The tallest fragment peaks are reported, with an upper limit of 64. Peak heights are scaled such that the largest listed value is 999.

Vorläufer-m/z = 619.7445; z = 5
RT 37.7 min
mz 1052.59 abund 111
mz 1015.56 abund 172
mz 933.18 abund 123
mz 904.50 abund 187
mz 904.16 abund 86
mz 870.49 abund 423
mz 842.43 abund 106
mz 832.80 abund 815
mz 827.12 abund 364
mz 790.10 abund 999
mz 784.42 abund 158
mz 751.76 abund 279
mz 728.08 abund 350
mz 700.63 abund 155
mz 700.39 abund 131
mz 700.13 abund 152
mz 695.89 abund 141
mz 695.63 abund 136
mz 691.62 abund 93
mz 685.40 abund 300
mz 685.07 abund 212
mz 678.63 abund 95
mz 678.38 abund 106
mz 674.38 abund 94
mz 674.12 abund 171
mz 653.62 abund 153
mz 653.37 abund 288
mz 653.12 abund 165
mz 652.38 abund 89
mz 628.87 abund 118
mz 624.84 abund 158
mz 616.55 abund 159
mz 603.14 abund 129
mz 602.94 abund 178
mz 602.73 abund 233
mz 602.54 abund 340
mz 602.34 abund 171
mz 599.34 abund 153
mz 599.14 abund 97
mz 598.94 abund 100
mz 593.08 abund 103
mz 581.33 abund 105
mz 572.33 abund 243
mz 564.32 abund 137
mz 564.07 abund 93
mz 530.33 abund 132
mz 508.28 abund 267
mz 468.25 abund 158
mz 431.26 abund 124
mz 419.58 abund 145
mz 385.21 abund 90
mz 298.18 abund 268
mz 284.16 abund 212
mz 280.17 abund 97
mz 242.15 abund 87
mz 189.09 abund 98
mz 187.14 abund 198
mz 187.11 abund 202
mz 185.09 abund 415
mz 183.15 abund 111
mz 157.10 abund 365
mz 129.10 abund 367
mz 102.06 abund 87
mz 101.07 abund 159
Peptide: SPLSTLQDAEVERVLAELKGGNEKVVNAK - secure
Molecular formula: C133H228N38O46
Error: +6.2 ppm
Intensity explained: 59%
Backbone bonds with an ion: 14 of 28
From protein: Translation initiation factor IF-2 (infB, A0A1M6B4N7)
Position in protein: 33-61
Measured neutral mass: 3093.686 Da
Residues the ladder does not order: S1-P2, V11-E17, G20-K24, V26-K29
Assignments:
mz 1052.59 abund 111 "?"
mz 1015.56 abund 172 "y10"
mz 933.18 abund 123 "y26³⁺"
mz 904.50 abund 187 "y25³⁺ iso1"
mz 904.16 abund 86 "y25³⁺"
mz 870.49 abund 423 "y24³⁺"
mz 842.43 abund 106 "b8"
mz 832.80 abund 815 "y23³⁺"
mz 827.12 abund 364 "?"
mz 790.10 abund 999 "y22³⁺"
mz 784.42 abund 158 "?"
mz 751.76 abund 279 "y21³⁺"
mz 728.08 abund 350 "y20³⁺"
mz 700.63 abund 155 "?"
mz 700.39 abund 131 "?"
mz 700.13 abund 152 "?"
mz 695.89 abund 141 "?"
mz 695.63 abund 136 "?"
mz 691.62 abund 93 "?"
mz 685.40 abund 300 "y19³⁺ iso1"
mz 685.07 abund 212 "y19³⁺"
mz 678.63 abund 95 "?"
mz 678.38 abund 106 "?"
mz 674.38 abund 94 "?"
mz 674.12 abund 171 "?"
mz 653.62 abund 153 "?"
mz 653.37 abund 288 "?"
mz 653.12 abund 165 "?"
mz 652.38 abund 89 "?"
mz 628.87 abund 118 "y12²⁺"
mz 624.84 abund 158 "?"
mz 616.55 abund 159 "?"
mz 603.14 abund 129 "?"
mz 602.94 abund 178 "?"
mz 602.73 abund 233 "?"
mz 602.54 abund 340 "?"
mz 602.34 abund 171 "?"
mz 599.34 abund 153 "b6"
mz 599.14 abund 97 "?"
mz 598.94 abund 100 "?"
mz 593.08 abund 103 "?"
mz 581.33 abund 105 "b6-H2O"
mz 572.33 abund 243 "y11²⁺"
mz 564.32 abund 137 "?"
mz 564.07 abund 93 "?"
mz 530.33 abund 132 "y5"
mz 508.28 abund 267 "y10²⁺"
mz 468.25 abund 158 "b5-H2O"
mz 431.26 abund 124 "y4"
mz 419.58 abund 145 "y12³⁺"
mz 385.21 abund 90 "b4"
mz 298.18 abund 268 "b3"
mz 284.16 abund 212 "?"
mz 280.17 abund 97 "b3-H2O"
mz 242.15 abund 87 "internal-LQ"
mz 189.09 abund 98 "internal-ST"
mz 187.14 abund 198 "?"
mz 187.11 abund 202 "?"
mz 185.09 abund 415 "b2"
mz 183.15 abund 111 "?"
mz 157.10 abund 365 "a2"
mz 129.10 abund 367 "y1-H2O"
mz 102.06 abund 87 "Imm-E"
mz 101.07 abund 159 "Imm-Q"

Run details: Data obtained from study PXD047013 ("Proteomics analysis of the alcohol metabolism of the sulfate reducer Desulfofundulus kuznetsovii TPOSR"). The specimen is from Desulfofundulus sp. TPOSR. Experimental condition: strain: TPOSR (DSM 110707); genome: GCF_011393055.1; material: cells; treatment: lactate (20 mM) as electron donor; time: mid-exponential phase. The proteins underwent trypsin digestion. For these measurements the instrument was Orbitrap Exploris 480 and fragmentation was done by HCD.